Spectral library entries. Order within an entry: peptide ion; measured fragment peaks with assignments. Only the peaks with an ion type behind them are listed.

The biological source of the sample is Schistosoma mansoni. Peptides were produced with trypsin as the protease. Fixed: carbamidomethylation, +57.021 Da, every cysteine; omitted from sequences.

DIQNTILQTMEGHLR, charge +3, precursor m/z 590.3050
175.119/32.0 [y1] 187.144/12.4 [internal TI-CO] 197.129/5.6 [internal TI-H2O] 198.088/7.6 [internal NT-H2O] 201.123/100.0 [a2]
215.139/12.4 [internal TI] 216.098/8.7 [internal NT] 229.117/12.3 [b2] 242.149/8.6 [internal IQ] 288.203/10.7 [y2]
326.143/4.7 [internal QNT-H2O] 329.181/5.4 [a3] 344.156/4.7 [internal QNT] 482.284/31.7 [y4] 611.325/20.8 [y5]
742.361/24.6 [y6] 827.444/33.9 [y14²⁺] 843.414/47.4 [y7] 953.461/17.4 [y8-H2O] 954.448/16.5 [y8-NH3]
971.473/35.5 [y8] 1066.542/5.5 [y9-H2O] 1067.535/13.8 [y9-NH3] 1084.560/81.4 [y9] 1197.629/8.8 [y10]
Match probability: 99%